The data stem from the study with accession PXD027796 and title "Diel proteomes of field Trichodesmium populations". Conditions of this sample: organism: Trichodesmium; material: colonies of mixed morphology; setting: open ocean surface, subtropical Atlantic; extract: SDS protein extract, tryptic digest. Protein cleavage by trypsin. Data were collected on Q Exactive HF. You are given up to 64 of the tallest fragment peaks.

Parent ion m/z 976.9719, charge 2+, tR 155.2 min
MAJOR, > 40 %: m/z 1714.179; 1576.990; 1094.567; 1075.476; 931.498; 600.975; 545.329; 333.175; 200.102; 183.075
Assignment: AQESSENLYASIDLVADK
Reliability: 90%
Alternative assignments: none in contention
Modified residues: none; Molecular formula: C83H133N21O33; Precursor error: -4.2 ppm; Backbone bonds with an ion: 5 of 17; Observed mass: 1951.929 Da; Order taken from the database: A1-Q2, E3-L8, A10-D13, L14-V15, A16-K18
Ions assigned: 183.075 [b2-NH3], 200.102 [b2], 333.175 [y3], 545.329 [y5], 931.498 [y9], 1094.567 [y10]